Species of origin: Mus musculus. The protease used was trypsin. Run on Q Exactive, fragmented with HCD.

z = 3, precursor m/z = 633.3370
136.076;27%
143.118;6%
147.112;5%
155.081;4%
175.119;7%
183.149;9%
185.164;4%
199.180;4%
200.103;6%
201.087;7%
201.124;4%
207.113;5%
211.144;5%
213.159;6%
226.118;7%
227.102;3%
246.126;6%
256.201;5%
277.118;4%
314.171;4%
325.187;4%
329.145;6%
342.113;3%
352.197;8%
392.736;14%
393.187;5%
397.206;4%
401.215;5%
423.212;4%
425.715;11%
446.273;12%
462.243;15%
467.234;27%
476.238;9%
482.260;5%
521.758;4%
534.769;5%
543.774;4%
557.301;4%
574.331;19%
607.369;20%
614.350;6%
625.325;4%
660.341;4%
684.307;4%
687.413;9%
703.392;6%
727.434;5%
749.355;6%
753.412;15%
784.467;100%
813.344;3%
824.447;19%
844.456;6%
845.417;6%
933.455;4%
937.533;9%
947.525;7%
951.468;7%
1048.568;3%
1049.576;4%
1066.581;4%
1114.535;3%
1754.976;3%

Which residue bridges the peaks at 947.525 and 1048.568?
A difference of 101.043 is observed; it matches threonine (T), residue mass 101.048.

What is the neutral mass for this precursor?
First m/z − 1.00728, then × 3: 1896.989 Da.

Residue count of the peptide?
The peptide is 16 residues long.

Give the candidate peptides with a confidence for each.
PQVHIQM(ox)TYPLQGLTR
Estimated confidence: 99%
Other possibilities: nothing close

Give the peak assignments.
y(7) = 784.467, imm Y = 136.076, b(8)-H2O^2+ = 467.234, y(5) = 574.331, b(4) = 462.243, y(7)^2+ = 392.736, y(4) = 446.273, b(7)^2+ = 425.715, y(6) = 687.413, int(PL-CO) = 183.149, b(8)^2+ = 476.238, b(6)^2+ = 352.197, b(8) = 951.468, y(8) = 947.525, b(2) = 226.118, y(1) = 175.119, b(6) = 703.392, int(PL) = 211.144, y(5)-NH3 = 557.301, b(3) = 325.187, b(8)-H2O = 933.455, y(9) 13C = 1049.576, b(9) = 1114.535, y(9) = 1048.568